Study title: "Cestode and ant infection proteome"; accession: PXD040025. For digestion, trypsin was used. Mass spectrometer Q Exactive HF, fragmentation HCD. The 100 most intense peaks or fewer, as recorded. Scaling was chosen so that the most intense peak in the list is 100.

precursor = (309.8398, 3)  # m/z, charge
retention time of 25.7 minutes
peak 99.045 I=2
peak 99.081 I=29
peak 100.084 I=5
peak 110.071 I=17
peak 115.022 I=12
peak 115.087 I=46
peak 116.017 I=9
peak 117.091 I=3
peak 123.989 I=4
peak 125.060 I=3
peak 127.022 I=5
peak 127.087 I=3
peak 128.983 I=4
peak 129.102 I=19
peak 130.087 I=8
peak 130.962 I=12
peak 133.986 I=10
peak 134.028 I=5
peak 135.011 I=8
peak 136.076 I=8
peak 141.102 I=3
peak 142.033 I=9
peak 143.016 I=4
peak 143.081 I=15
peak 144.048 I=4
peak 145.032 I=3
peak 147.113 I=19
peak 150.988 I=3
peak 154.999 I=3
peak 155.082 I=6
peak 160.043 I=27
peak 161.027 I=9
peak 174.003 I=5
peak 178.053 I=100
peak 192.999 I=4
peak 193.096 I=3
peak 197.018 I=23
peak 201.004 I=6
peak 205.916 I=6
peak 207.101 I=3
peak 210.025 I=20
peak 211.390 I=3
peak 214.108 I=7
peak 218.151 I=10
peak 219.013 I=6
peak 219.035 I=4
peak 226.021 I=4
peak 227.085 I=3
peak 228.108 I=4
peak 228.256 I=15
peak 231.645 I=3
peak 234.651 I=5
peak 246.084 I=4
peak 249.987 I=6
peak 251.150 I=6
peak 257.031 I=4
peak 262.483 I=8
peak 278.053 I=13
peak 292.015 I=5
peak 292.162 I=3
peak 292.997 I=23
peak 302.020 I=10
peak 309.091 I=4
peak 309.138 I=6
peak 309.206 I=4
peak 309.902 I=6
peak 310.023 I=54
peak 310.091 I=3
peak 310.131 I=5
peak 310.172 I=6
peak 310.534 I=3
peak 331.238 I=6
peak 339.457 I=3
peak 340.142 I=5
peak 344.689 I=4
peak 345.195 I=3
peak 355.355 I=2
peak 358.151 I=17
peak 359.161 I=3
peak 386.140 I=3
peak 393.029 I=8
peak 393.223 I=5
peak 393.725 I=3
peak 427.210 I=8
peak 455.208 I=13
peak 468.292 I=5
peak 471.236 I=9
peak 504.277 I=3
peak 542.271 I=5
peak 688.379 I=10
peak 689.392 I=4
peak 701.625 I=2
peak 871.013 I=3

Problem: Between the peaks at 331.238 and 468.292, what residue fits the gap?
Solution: The gap equals 137.054 and corresponds to histidine (H), which has a residue mass of 137.059.

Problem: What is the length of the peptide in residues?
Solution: Peptide length = 9 residues.

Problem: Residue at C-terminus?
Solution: Lysine, written K.

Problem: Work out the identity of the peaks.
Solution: y1 (147.113), y2 (218.151), y3 (331.238), y4 (468.292), y4^2+ (234.651), y6 (688.379), y6^2+ (344.689), y7^2+ (393.223), y7^3+ (262.483), b2 (143.081), y1-H2O (129.102), y1-NH3 (130.087), a2 (115.087), int(GYH) (358.151), int(PGYH) (455.208), int(GYHL) (471.236), imm(H) (110.071), imm(Y) (136.076), y7^2+ iso1 (393.725)

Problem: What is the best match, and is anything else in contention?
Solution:
* AAPGYHLAK (0.99)